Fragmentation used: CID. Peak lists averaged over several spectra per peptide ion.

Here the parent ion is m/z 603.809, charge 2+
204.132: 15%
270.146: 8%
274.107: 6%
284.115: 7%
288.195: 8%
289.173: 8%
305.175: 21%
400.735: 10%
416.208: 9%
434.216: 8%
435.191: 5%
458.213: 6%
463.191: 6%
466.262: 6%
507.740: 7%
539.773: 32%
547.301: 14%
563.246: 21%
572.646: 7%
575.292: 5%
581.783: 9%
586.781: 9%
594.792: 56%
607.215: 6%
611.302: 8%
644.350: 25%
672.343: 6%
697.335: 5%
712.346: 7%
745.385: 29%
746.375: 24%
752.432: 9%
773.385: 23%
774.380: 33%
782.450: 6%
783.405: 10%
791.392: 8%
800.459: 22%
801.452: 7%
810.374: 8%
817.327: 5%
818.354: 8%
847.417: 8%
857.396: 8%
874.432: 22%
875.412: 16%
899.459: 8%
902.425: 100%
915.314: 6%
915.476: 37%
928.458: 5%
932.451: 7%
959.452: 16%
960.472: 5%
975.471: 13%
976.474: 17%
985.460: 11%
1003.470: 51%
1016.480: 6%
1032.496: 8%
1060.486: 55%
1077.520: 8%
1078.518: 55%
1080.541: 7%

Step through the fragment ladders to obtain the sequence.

Precursor record: m/z 603.809 | charge 2+ | neutral mass 1205.603 Da.

The y-ion series, read from the C-terminus, with a start of 19.018 (water plus a proton):
y2 204.132: +185.114 = a mass that would fit G + K
y3 305.175: +101.043 = T
y4 434.216: +129.041 = E
y5 547.301: +113.085 = L/I
y6 644.350: +97.049 = P
y7 800.459: +156.109 = R
y8 915.476: +115.017 = D
Delta (MH+ - last y): 291.13 = a mass that would fit Q + Y

For the b series, read from the N-terminus and start from a proton (1.007):
b(n) 563.246: +562.239 = an unresolved gap
b(n) 773.385: +210.139 = a mass that would fit L/I + P
b(n) 902.425: +129.040 = E
b(n) 1003.470: +101.045 = T
b(n) 1060.486: +57.016 = G
Beyond the last b ion, up to the whole peptide (MH+, less water): 128.11 = K

Reading, N- to C-terminus: [291.13]DRPLETGK (unresolved stretches are given as masses). Leu and Ile weigh the same, so both are written L.

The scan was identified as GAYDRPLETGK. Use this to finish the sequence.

291.13 = GAY (calculated 291.122)
The peptide's calculated mass is 1205.604 Da.

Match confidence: almost certain
Fragment assignments:
- 902.425: b(8)+
- 594.792: precursor-H2O++
- 1060.486: b(10)+
- 1003.470: b(9)+
- 915.476: y(8)+
- 539.773: y(9)++
- 745.385: a(7)+
- 644.350: y(6)+
- 746.375: a(7)+ M+1
- 773.385: b(7)+
- 874.432: a(8)+
- 800.459: y(7)+
- 563.246: b(5)+
- 305.175: y(3)+
- 204.132: y(2)+
- 547.301: y(5)+
- 975.471: a(9)+
- 985.460: b(9)-H2O+
- 400.735: y(7)++
- 416.208: y(4)-H2O+
- 434.216: y(4)+
- 1032.496: a(10)+
- 801.452: y(7)+ M+1
- 782.450: y(7)-H2O+
- 435.191: YDR internal
- 575.292: y(10)++